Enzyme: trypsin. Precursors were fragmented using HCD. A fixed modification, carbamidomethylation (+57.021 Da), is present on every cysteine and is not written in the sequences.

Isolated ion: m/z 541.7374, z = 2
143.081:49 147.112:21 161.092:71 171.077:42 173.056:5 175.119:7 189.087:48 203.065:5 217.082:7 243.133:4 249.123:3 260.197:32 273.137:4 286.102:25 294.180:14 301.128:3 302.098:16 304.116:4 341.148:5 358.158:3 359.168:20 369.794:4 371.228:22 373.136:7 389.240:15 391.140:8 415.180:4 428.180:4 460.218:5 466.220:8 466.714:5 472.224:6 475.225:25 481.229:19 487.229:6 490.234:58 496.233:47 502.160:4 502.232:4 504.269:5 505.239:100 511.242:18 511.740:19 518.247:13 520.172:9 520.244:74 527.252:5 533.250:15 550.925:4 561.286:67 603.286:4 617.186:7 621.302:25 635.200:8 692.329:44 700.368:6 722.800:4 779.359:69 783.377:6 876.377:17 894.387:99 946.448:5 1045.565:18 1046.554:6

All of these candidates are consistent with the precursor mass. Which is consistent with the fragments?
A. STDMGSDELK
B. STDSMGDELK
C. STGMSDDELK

Option B: STDSMGDELK. Count of matched b and y ions: 8 for A, 11 for B and 6 for C.

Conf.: 99%
Peak assignments:
| m/z | ion |
|---|---|
| 147.112 | y1 |
| 161.092 | a2 |
| 171.077 | b2-18 |
| 173.056 | internal GD |
| 189.087 | b2 |
| 203.065 | internal DS |
| 217.082 | internal TD |
| 243.133 | internal EL |
| 260.197 | y2 |
| 286.102 | b3-18 |
| 302.098 | internal GDE |
| 304.116 | b3 |
| 358.158 | internal DEL |
| 371.228 | y3-18 |
| 373.136 | b4-18 |
| 389.240 | y3 |
| 391.140 | b4 |
| 415.180 | internal GDEL |
| 504.269 | y4 |
| 561.286 | y5 |
| 692.329 | y6 |
| 779.359 | y7 |
| 876.377 | y8-18 |
| 894.387 | y8 |